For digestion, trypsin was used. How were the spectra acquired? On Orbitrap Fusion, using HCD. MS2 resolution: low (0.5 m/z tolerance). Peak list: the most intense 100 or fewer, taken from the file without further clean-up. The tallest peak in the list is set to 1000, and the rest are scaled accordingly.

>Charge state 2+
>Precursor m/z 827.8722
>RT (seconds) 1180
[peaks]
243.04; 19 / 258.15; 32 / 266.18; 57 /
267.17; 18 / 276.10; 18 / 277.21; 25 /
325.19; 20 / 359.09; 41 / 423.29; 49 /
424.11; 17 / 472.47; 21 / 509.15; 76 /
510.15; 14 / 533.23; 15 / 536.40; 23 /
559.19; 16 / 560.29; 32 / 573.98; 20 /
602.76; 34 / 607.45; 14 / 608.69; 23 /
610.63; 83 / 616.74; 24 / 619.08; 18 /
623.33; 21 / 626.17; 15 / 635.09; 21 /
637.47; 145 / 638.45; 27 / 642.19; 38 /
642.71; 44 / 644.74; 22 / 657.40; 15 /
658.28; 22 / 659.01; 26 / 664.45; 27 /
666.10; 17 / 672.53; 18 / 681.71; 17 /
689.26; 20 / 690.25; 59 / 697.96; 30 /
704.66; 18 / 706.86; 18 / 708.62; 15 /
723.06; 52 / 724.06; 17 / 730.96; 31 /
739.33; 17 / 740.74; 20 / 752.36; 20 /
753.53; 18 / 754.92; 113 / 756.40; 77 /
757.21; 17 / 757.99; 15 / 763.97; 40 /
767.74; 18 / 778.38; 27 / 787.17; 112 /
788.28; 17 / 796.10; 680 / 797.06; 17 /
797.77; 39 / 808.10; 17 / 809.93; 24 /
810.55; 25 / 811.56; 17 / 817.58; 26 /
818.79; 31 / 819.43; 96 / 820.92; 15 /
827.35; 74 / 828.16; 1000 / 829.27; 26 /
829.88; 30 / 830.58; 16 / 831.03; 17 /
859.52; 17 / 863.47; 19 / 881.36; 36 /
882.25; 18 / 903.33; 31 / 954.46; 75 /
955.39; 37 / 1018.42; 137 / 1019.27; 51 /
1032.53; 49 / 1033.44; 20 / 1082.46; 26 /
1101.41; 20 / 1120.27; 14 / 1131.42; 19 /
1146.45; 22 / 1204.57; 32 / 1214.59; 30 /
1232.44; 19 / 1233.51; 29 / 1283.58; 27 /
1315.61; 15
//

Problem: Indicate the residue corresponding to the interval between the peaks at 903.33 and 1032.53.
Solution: Observed difference: 129.20. Matching residue: glutamate (E). Residue mass: 129.04.

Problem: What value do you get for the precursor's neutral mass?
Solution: Take the m/z, subtract 1.00728, multiply what remains by 2, and you get 1653.730 Da.

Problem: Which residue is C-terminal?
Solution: K (lysine).

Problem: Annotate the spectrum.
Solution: 637.47 b5, 1018.42 y8, 754.92 b12 2+, 756.40 b6-H2O, 509.15 b4, 690.25 b11 2+, 1019.27 y8 13C, 1032.53 b8, 423.29 y3, 881.36 y7, 258.15 y2-H2O, 903.33 b7, 1214.59 b10-H2O, 638.45 b5 13C, 1283.58 y10, 536.40 y4, 623.33 y5, 752.36 y6, 1101.41 b9-H2O, 1033.44 b8 13C, 863.47 y7-H2O, 243.04 b2, 1232.44 b10, 882.25 y7 13C, 276.10 y2, 424.11 y3 13C, 757.21 b6-H2O 13C, 510.15 b4 13C

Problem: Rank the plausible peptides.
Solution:
- [+42.0106]-AEEHKHEESIM[+15.9949]EK - near certain, 99%